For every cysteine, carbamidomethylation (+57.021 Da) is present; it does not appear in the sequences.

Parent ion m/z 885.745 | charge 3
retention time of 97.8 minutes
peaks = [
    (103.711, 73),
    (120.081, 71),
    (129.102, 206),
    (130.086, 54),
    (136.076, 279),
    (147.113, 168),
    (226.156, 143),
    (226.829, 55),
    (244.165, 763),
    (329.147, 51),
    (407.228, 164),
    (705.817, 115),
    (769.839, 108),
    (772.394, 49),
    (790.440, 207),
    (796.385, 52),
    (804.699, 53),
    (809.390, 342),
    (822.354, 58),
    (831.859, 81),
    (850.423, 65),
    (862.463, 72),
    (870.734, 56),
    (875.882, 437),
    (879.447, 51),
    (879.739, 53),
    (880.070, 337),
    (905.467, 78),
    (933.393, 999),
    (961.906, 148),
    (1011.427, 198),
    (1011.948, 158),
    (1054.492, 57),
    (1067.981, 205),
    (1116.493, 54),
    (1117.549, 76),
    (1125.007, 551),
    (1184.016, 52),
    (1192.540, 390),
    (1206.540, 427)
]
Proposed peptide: NDVCRPGRYYEQPDN(+0.98)GVLNYPK
Assignment confidence: 99%
Alternative assignments: n/a
Modified residues: deamidation on N15
Elemental formula: C115H171N33O38S
Matched intensity: 82%
Backbone bonds with an ion: 12 of 21
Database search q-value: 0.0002
From protein: Sodium/potassium-transporting ATPase subunit beta-2 (ATP1B2, P14415)
Protein positions: 126-147
Neutral mass: 2654.213 Da
Stretches of unproven order: N1-D2, C4-E11, P13-D14
Fragment assignments: 147.11 (y1 +K), 244.17 (y2 +P), 407.23 (y3 +Y), 790.44 (y7), 905.47 (y8 +N(+0.98)), 1117.55 (y10 +PD), 809.39 (y20³⁺), 329.15 (b3 +NDV), 705.82 (b11²⁺), 769.84 (b12²⁺ +Q), 875.88 (b14²⁺ +PD), 933.39 (b15²⁺ +N(+0.98)), 961.91 (b16²⁺ +G), 1011.43 (b17²⁺ +V), 1067.98 (b18²⁺ +L), 1125.01 (b19²⁺ +N), 1206.54 (b20²⁺ +Y), 129.10 (y1-H2O), 130.09 (y1-NH3), 226.16 (y2-H2O), 1116.49 (b19-NH3²⁺), 879.74 (precursor-H2O³⁺), 880.07 (precursor-NH3³⁺), 136.08 (immonium Y)

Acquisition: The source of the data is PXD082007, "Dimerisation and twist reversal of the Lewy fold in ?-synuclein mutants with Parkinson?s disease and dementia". Source organism: Homo sapiens. Digestion enzyme: trypsin. For these spectra the fragmentation method was HCD.